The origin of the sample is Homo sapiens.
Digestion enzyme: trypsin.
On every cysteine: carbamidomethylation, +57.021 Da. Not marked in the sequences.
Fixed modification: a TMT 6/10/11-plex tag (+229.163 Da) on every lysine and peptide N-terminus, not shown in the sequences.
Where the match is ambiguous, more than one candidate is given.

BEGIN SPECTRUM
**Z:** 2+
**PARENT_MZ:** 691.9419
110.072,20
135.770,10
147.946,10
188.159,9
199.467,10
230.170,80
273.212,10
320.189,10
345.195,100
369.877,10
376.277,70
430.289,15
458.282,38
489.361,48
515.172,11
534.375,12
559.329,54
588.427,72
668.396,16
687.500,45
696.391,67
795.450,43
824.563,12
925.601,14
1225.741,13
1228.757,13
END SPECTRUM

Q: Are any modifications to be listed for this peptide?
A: No modifications to list.

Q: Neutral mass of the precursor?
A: With 1.00728 as the proton mass, (m/z − 1.00728) × 2 = 1381.869 Da.

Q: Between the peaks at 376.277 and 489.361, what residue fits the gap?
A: The distance between the peaks is 113.084, which fits the residue mass of leucine or isoleucine (L/I), 113.084.

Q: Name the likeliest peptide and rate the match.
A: DITHVVLK - 0.99

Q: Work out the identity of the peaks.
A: {"y1": 376.277, "y2": 489.361, "y3": 588.427, "y4": 687.500, "y5": 824.563, "y6": 925.601, "b1": 345.195, "b2": 458.282, "b3": 559.329, "b4": 696.391, "b5": 795.450, "a2": 430.289, "a4": 668.396, "imm. H": 110.072, "cleaved tag": 230.170}